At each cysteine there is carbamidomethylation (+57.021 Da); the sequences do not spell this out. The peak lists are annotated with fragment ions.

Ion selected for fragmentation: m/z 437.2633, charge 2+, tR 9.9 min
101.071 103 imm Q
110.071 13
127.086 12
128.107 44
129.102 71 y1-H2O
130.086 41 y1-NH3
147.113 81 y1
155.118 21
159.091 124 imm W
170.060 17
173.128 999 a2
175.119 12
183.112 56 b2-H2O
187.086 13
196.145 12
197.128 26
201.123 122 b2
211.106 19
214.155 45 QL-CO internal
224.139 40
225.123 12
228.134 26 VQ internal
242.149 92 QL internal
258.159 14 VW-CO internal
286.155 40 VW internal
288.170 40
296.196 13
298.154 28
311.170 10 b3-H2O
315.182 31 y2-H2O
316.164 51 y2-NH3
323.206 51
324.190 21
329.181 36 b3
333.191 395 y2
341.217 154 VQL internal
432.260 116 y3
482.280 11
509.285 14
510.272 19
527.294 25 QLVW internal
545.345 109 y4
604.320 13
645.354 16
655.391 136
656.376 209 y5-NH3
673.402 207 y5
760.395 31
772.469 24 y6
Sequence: TVQLVWK
Probability: 99%
Runners-up: none
Formula: C42H68N10O10 | Theoretical neutral mass: 872.5120 Da | Error: +0.1 ppm | Share of listed intensity explained: 83% | Backbone bonds with an ion: 6 of 6 | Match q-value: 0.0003 | Neutral mass: 872.512 Da

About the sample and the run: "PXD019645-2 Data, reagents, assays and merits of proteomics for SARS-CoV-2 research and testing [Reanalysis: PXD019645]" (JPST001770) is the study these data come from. Protease for the digest: trypsin. For these measurements the instrument was Orbitrap Fusion Lumos.